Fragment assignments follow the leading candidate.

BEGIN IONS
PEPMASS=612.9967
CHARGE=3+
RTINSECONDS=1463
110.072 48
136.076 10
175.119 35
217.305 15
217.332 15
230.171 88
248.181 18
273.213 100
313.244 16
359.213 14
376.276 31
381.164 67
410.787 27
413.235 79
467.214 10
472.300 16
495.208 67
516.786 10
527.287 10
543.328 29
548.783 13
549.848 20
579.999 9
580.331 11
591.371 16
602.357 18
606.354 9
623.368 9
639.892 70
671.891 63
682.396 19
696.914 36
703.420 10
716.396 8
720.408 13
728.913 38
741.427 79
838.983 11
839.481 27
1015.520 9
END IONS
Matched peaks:
- 175.119: y1
- 543.328: y5
- 741.427: y7
- 549.848: y8^2
- 623.368: y9^2
- 671.891: y10^2
- 728.913: y11^2
- 381.164: b1
- 495.208: b2
- 548.783: b5^2
- 639.892: y10-64^2
- 696.914: y11-64^2
- 720.408: y11-17^2
- 467.214: a2
- 602.357: internal PM[Oxidation]K[TMT6plex]
- 716.396: internal NPM[Oxidation]K[TMT6plex]
- 230.171: whole tag
Best hit: [TMT6plex]-C[Trioxidation]NPM[Oxidation]K[TMT6plex]PTPGTLR (0.80) / [TMT6plex]-C[Trioxidation]NP[Oxidation]MK[TMT6plex]PTPGTLR (0.05)
Localization is not certain.
Protein match: Endosome-lysosome associated apoptosis and autophagy regulator 1 (Elapor1, F1MAB2); Organism: Rattus norvegicus; Measured neutral mass: 1835.968 Da

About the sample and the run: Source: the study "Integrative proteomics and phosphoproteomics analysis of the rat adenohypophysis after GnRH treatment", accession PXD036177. The material is from Rattus norvegicus. Recorded for this sample: material: adenohypophysis; multiplexed conditions: negative control and GnRH (gonadorelin) treated. Proteins were proteolysed with trypsin. The fragmentation method was HCD, and the measurements were made on Q Exactive HF.